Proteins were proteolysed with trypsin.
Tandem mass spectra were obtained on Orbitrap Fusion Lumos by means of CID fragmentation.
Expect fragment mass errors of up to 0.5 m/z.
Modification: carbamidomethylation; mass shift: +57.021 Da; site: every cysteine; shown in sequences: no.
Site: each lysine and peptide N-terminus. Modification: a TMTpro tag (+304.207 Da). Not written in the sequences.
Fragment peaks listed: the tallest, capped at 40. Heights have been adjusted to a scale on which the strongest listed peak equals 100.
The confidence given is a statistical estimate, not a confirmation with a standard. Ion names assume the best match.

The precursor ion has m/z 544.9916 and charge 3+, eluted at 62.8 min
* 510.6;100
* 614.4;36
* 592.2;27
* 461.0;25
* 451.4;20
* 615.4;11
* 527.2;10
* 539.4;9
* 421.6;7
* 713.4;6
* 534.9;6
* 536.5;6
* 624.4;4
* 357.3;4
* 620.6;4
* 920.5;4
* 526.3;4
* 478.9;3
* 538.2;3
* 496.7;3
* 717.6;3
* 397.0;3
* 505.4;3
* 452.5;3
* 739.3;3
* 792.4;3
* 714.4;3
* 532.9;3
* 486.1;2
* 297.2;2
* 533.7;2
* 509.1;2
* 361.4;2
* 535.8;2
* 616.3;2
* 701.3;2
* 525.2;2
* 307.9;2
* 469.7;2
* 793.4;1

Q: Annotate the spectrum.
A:
y1 +K	451.4
y2 +Y	614.4
y3 +V	713.4
y3^2+	357.3
y6^2+ +PAQ	505.4
b3 +VGY	624.4
b4^2+ +P	361.4
b5 +A	792.4
b6 +Q	920.5
b6^2+	461.0
b7^2+ +V	510.6
b8^2+ +Y	592.2
p-H2O^3+	539.4
y1 isotope	452.5
y3 isotope	714.4
b5 isotope	793.4

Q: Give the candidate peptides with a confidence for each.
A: VGYPAQVYK
Est. probability: 0.99